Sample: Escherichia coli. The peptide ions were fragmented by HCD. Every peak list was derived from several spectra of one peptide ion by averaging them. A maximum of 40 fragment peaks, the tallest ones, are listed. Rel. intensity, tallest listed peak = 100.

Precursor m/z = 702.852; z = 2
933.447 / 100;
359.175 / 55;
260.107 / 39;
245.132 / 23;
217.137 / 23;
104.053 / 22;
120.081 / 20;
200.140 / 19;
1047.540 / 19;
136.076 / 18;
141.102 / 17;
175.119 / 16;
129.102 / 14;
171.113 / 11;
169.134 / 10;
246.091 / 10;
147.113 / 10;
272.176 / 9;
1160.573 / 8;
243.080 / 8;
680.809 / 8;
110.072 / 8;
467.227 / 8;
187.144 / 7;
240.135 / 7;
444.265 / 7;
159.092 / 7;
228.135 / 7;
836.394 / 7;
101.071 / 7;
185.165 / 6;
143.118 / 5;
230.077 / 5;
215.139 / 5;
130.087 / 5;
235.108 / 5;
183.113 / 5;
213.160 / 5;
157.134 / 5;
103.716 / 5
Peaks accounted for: 933.447 [y9], 359.175 [b3], 245.132 [b2], 217.137 [a2], 104.053 [imm(M)], 200.140 [NI-CO internal], 175.119 [y1], 246.091 [MN internal], 1160.573 [y11], 467.227 [y9++], 228.135 [NI internal], 836.394 [y8]
Candidates, best first:
1) IMNIPGSEVTGMR | 90%
Chemical formula: C58H101N17O19S2
Monoisotopic mass: 1403.6901 Da
Explained intensity: 52%
Bonds covered: 5 of 12
Order not shown by the fragments: I1-M2, G6-M12